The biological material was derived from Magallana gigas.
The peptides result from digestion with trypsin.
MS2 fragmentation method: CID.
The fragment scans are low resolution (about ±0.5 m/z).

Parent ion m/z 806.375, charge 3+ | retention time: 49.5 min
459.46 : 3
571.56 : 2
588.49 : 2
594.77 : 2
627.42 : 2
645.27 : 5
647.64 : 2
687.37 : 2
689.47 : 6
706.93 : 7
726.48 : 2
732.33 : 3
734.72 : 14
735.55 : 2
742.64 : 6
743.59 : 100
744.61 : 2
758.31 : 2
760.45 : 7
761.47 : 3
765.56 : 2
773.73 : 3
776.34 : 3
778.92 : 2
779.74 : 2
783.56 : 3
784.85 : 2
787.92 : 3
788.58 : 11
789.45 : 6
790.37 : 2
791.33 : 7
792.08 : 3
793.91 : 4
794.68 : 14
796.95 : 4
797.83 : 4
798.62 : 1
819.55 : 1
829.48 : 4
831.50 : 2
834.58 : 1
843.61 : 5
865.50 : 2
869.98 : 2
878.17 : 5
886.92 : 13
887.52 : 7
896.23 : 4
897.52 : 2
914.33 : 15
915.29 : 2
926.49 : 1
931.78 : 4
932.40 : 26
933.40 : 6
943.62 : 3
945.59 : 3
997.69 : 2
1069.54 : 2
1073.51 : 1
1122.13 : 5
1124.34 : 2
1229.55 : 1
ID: ATEDDISSLPEADQNAATENGIR (prob. 99%)
Modified residues: none
Chemical formula: C97H157N29O43
Calculated mass: 2416.0990 Da
Matched intensity: 62%
Cleavages seen: 11 of 22
Protein match: Translocating chain-associated membrane protein (A0A8W8NPU0)
Position in protein: 343-365
Species: Magallana gigas
Observed mass: 2416.103 Da
Assigned peaks:
459.46 : 3 "y4"
571.56 : 2 "?"
588.49 : 2 "y5"
594.77 : 2 "?"
627.42 : 2 "?"
645.27 : 5 "b6"
647.64 : 2 "?"
687.37 : 2 "?"
689.47 : 6 "y6"
706.93 : 7 "?"
726.48 : 2 "?"
732.33 : 3 "b7"
734.72 : 14 "y14-H2O^2 or y14-NH3^2"
735.55 : 2 "?"
742.64 : 6 "?"
743.59 : 100 "y14^2"
744.61 : 2 "?"
758.31 : 2 "?"
760.45 : 7 "y7"
761.47 : 3 "y7 iso1"
765.56 : 2 "?"
773.73 : 3 "?"
776.34 : 3 "?"
778.92 : 2 "?"
779.74 : 2 "?"
783.56 : 3 "?"
784.85 : 2 "?"
787.92 : 3 "?"
788.58 : 11 "?"
789.45 : 6 "?"
790.37 : 2 "?"
791.33 : 7 "?"
792.08 : 3 "?"
793.91 : 4 "b15^2"
794.68 : 14 "?"
796.95 : 4 "?"
797.83 : 4 "?"
798.62 : 1 "?"
819.55 : 1 "?"
829.48 : 4 "b16^2"
831.50 : 2 "?"
834.58 : 1 "?"
843.61 : 5 "y16^2"
865.50 : 2 "?"
869.98 : 2 "?"
878.17 : 5 "?"
886.92 : 13 "y17^2"
887.52 : 7 "?"
896.23 : 4 "?"
897.52 : 2 "?"
914.33 : 15 "b9-H2O"
915.29 : 2 "b9-H2O iso1"
926.49 : 1 "?"
931.78 : 4 "?"
932.40 : 26 "b9"
933.40 : 6 "b9 iso1"
943.62 : 3 "y18^2"
945.59 : 3 "y9"
997.69 : 2 "?"
1069.54 : 2 "?"
1073.51 : 1 "?"
1122.13 : 5 "b22^2"
1124.34 : 2 "?"
1229.55 : 1 "?"